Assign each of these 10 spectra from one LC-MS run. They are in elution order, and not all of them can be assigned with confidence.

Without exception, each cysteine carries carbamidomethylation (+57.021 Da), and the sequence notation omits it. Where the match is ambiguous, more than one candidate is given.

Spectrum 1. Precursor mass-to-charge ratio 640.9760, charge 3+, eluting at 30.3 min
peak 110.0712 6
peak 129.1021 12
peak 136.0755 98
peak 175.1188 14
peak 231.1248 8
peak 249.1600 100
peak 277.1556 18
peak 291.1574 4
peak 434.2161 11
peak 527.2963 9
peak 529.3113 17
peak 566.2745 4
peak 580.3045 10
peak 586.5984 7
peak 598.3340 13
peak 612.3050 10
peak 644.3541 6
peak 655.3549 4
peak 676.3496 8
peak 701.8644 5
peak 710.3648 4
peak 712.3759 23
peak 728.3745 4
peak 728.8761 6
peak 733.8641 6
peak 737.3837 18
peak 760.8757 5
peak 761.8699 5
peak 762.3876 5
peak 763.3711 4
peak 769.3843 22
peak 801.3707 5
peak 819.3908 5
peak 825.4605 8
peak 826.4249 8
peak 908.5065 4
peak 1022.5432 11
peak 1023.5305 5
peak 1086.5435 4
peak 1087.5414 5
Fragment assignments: no assignments
Interpretation: none found

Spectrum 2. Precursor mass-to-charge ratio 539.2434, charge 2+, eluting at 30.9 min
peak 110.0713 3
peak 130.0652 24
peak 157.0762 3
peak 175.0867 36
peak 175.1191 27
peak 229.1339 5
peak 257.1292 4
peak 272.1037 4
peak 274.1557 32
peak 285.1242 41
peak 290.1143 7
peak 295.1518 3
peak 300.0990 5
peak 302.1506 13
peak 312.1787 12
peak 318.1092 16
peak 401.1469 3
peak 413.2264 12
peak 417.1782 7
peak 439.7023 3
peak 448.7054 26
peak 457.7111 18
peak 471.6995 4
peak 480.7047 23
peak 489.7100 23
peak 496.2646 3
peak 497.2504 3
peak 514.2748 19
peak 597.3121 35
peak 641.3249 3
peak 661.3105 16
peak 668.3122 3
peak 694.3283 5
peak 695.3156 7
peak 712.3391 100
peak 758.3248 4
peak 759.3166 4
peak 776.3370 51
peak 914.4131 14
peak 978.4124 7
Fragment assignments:
175.1191,y1 +R
312.1787,y2 +H
413.2264,y3 +T
514.2748,y4 +T
661.3105,y5 +M[+15.9949]
776.3370,y6 +D
978.4124,y7 +W[+15.9949]
489.7100,y7 2+
302.1506,b2 +VW[+15.9949]
417.1782,b3 +D
295.1518,y2-NH3
496.2646,y4-H2O
497.2504,y4-NH3
597.3121,y5-CH4SO
712.3391,y6-CH4SO
758.3248,y6-H2O
759.3166,y6-NH3
914.4131,y7-CH4SO
457.7111,y7-CH4SO 2+
480.7047,y7-H2O 2+
274.1557,a2
290.1143,internal W[+15.9949]D-CO
318.1092,internal W[+15.9949]D
110.0713,imm H
Interpretation: VW[+15.9949]DM[+15.9949]TTHR
Conf.: good
Error: +1.2 ppm; From protein: GATOR2 complex protein WDR24 (WDR24, Q96S15); Protein positions: 234-241; Organism: Homo sapiens

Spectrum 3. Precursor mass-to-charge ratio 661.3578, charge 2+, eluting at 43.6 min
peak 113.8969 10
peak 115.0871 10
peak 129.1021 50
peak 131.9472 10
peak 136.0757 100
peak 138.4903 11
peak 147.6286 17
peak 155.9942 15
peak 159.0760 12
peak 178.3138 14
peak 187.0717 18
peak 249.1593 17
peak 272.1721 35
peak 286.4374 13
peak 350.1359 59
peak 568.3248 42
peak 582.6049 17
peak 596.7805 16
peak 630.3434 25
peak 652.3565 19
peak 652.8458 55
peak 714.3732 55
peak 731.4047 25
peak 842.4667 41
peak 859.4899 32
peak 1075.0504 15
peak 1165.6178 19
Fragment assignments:
272.1721,y2 +PR
630.3434,y4 +W[+15.9949]R
731.4047,y5 +T
859.4899,y6 +K
568.3248,y8 2+ +YI
187.0717,b2 +GE
350.1359,b3 +Y
714.3732,y5-NH3
842.4667,y6-NH3
159.0760,a2
652.3565,precursor-H2O 2+
652.8458,precursor-NH3 2+
136.0757,imm Y
Interpretation: GEYIKTW[+15.9949]RPR
Conf.: fair

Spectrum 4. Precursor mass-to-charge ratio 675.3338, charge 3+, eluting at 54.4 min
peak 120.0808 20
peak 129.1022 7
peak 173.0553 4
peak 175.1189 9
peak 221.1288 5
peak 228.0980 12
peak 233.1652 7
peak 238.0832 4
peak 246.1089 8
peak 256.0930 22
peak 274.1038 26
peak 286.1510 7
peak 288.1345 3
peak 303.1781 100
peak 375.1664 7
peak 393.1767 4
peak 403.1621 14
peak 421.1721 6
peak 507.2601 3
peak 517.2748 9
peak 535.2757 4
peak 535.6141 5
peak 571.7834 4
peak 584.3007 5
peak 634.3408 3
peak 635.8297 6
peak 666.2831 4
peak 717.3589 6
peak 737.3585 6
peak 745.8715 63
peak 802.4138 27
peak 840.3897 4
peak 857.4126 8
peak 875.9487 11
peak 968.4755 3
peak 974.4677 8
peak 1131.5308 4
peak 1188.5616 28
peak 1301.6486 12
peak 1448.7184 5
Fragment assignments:
175.1189,y1 +R
303.1781,y2 +Q
517.2748,y4 +VD
857.4126,y7 +PQD
507.2601,y8 2+ +R
571.7834,y9 2+ +E
635.8297,y10 2+ +K
717.3589,y11 2+ +Y
745.8715,y12 2+ +G
802.4138,y13 2+ +I
875.9487,y14 2+ +F
584.3007,y14 3+
173.0553,b2 +DG
274.1038,b3 +T
421.1721,b4 +F
286.1510,y2-NH3
840.3897,y7-NH3
737.3585,y12-NH3 2+
256.0930,b3-H2O
403.1621,b4-H2O
246.1089,a3
393.1767,a4
120.0808,imm F
Interpretation: DGTFIGYKERPQDVDQR
Conf.: firm
Error: +1.8 ppm; From protein: RAC-alpha serine/threonine-protein kinase (AKT1, P31749); Protein positions: 32-48; Organism: Homo sapiens; Cleavage: one end was not made by the enzyme

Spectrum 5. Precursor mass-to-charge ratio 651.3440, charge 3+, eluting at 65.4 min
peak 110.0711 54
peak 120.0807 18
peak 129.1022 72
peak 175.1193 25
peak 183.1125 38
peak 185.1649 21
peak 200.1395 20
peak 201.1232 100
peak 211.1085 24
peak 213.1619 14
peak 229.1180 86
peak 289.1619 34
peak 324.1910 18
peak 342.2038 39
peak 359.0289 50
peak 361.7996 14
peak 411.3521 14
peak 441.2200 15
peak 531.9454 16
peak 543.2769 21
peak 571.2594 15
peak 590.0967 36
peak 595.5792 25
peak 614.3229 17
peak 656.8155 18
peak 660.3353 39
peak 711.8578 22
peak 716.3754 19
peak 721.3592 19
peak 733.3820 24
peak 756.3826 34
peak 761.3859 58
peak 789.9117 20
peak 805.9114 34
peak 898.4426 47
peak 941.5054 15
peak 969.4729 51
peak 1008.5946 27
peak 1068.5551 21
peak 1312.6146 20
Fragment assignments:
175.1193,y1 +R
289.1619,y2 +N
660.3353,y5 +LT[+27.9949]E
761.3859,y6 +T
898.4426,y7 +H
969.4729,y8 +A
1068.5551,y9 +V
1312.6146,y11 +DE
656.8155,y11 2+
756.3826,y13 2+ +AK
805.9114,y14 2+ +V
229.1180,b2 +EV
342.2038,b3 +I
711.8578,y12-H2O 2+
211.1085,b2-H2O
324.1910,b3-H2O
201.1232,a2
185.1649,internal VI-CO
200.1395,internal AK
213.1619,internal VI
110.0711,imm H
Interpretation: EVIVAKDEVAHTLT[+27.9949]ENR
Conf.: good
Error: +4.7 ppm; From protein: RAC-alpha serine/threonine-protein kinase (AKT1, P31749); Protein positions: 184-200; Organism: Homo sapiens

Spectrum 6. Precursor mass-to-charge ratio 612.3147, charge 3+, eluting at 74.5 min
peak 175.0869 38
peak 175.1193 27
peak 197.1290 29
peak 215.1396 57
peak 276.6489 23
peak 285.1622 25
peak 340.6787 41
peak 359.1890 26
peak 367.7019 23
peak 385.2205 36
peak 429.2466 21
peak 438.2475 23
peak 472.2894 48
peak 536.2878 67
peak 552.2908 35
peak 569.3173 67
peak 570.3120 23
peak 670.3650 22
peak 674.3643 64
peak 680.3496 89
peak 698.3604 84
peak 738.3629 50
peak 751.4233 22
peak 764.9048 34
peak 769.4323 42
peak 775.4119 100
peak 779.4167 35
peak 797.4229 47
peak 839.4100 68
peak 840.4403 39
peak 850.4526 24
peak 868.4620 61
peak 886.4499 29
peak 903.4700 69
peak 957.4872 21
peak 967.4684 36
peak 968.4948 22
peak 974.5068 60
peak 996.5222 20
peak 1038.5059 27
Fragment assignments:
175.1193,y1 +R
536.2878,y4 +TM[+15.9949]L
738.3629,y5 +W[+15.9949]
839.4100,y6 +T
967.4684,y7 +Q
1038.5059,y8 +A
698.3604,b6
797.4229,b7 +V
868.4620,b8 +A
996.5222,b9 +Q
472.2894,y4-CH4SO
674.3643,y5-CH4SO
775.4119,y6-CH4SO
903.4700,y7-CH4SO
974.5068,y8-CH4SO
438.2475,b4-H2O
552.2908,b5-H2O
276.6489,b5-H2O 2+
680.3496,b6-H2O
340.6787,b6-H2O 2+
779.4167,b7-H2O
850.4526,b8-H2O
215.1396,a2
670.3650,a6
769.4323,a7
Interpretation: ELGRNQVAQTW[+15.9949]TM[+15.9949]LR
Conf.: good
Error: +3.6 ppm; From protein: GATOR2 complex protein WDR24 (WDR24, Q96S15); Protein positions: 439-453; Organism: Homo sapiens

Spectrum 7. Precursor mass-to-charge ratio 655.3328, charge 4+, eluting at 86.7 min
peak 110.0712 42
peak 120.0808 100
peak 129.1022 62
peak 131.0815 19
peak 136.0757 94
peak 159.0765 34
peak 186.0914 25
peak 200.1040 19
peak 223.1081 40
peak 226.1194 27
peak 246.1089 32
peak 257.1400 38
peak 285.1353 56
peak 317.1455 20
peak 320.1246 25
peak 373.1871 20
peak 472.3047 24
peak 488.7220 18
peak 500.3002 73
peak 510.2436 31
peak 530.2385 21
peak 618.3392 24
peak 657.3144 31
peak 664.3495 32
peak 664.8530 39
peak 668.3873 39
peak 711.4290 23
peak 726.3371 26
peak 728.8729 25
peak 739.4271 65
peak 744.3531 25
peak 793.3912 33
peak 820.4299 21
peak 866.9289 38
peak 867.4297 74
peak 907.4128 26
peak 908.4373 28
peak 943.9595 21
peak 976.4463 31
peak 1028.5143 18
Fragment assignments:
618.3392,y5
820.4299,y7 +TT
664.3495,y11 2+
728.8729,y12 2+ +E
793.3912,y13 2+ +E
866.9289,y14 2+ +F
500.3002,b4
668.3873,b6 +PA
739.4271,b7 +A
472.3047,a4
711.4290,a7
110.0712,imm H
120.0808,imm F
664.8530,y11 2+ isotope
867.4297,y14 2+ isotope
Interpretation: RPFVPAAM[+15.9949]FEEHRDVTTGIAW[+15.9949]R
Conf.: speculative

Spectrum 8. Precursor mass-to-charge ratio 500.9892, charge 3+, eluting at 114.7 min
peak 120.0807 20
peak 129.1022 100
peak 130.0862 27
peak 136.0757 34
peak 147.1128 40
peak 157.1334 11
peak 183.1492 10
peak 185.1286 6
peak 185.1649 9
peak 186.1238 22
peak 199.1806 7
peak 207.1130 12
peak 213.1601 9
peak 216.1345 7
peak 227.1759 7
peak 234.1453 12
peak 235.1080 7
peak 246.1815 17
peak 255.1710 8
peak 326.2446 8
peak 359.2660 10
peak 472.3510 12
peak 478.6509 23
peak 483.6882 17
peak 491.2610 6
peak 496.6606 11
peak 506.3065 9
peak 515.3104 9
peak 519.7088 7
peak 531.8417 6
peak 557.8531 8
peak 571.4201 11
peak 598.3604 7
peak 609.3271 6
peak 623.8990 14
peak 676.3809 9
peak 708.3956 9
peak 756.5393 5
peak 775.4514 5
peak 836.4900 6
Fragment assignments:
147.1128,y1 +K
246.1815,y2 +V
359.2660,y3 +L
472.3510,y4 +I
571.4201,y5 +V
756.5393,y7 +GK
623.8990,y12 2+
255.1710,b2 +[+27.9949]-LL
598.3604,b6
515.3104,b10 2+
129.1022,y1-H2O
130.0862,y1-NH3
506.3065,b10-H2O 2+
227.1759,a2
326.2446,internal VIL
120.0807,imm F
Interpretation: [+27.9949]-LLGKGTFGKVILVK
Conf.: good
Error: +1.2 ppm; From protein: RAC-alpha serine/threonine-protein kinase (AKT1, P31749); Protein positions: 155-168; Organism: Homo sapiens

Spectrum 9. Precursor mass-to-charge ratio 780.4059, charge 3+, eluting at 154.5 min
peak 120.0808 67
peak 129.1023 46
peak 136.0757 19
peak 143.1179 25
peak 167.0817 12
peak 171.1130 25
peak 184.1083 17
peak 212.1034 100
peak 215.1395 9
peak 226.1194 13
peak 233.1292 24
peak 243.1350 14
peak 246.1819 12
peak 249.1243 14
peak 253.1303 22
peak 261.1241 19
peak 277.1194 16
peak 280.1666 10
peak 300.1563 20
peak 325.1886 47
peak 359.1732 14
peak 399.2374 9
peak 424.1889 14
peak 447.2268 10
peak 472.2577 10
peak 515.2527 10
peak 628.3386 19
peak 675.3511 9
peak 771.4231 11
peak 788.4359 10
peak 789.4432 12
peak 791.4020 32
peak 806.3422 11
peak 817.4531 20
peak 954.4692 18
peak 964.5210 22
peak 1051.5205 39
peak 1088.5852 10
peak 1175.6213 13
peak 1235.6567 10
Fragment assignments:
246.1819,y2 +VK
515.2527,y5 +DGD[-18.0106]
628.3386,y6 +I
791.4020,y7 +Y
954.4692,y8 +Y
1051.5205,y9 +P
817.4531,b7
964.5210,b8 +F
1175.6213,b10 +PN
129.1023,y1-H2O
325.1886,y3-H2O
249.1243,y5-H2O 2+
300.1563,internal ELG
359.1732,internal FPN
424.1889,internal PYY
447.2268,internal FELG
472.2577,internal FPNL
120.0808,imm F
136.0757,imm Y
Interpretation: KFELGLEFPNLPYYIDGD[-18.0106]VK
Conf.: speculative
Not ruled out: KFELGLEFPNLPYYID[-18.0106]GDVK (speculative)
Localization is not certain.

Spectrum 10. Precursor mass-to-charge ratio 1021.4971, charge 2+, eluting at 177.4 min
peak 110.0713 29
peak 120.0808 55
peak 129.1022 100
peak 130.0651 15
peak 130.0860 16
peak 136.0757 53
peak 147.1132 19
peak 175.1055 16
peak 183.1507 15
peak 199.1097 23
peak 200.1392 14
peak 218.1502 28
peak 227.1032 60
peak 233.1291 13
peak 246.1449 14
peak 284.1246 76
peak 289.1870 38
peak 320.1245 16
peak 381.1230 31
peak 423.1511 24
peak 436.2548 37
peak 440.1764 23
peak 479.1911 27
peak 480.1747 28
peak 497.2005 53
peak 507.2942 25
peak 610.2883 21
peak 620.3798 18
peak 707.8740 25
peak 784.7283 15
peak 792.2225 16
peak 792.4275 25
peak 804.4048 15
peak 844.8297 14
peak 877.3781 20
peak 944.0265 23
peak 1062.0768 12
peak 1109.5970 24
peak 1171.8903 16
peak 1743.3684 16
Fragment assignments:
147.1132,y1 +K
218.1502,y2 +A
289.1870,y3 +A
436.2548,y4 +F
507.2942,y5 +A
620.3798,y6 +L
792.4275,y8 +GD
1109.5970,y11 +GLF
440.1764,b4
497.2005,b5 +G
610.2883,b6 +L
129.1022,y1-H2O
130.0860,y1-NH3
200.1392,y2-H2O
423.1511,b4-NH3
479.1911,b5-H2O
480.1747,b5-NH3
199.1097,internal PE-CO
227.1032,internal PE
284.1246,internal PEG
320.1245,internal FGD
381.1230,internal CYG
120.0808,imm F
136.0757,imm Y
Interpretation: [+27.9949]-ANPEGLCYGLFGDLAFAAK
Conf.: fair

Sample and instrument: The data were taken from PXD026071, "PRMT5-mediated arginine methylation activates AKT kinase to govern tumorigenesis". Species of origin: Homo sapiens. Experimental condition: strain: HEK293T; material: cells; genotype: HA-AKT1 overexpression; time: 48 h post transfection; extract: HA immunoprecipitation, AKT1 gel band. Cleaved with trypsin. Acquisition details: instrument Orbitrap Fusion Lumos, fragmentation HCD.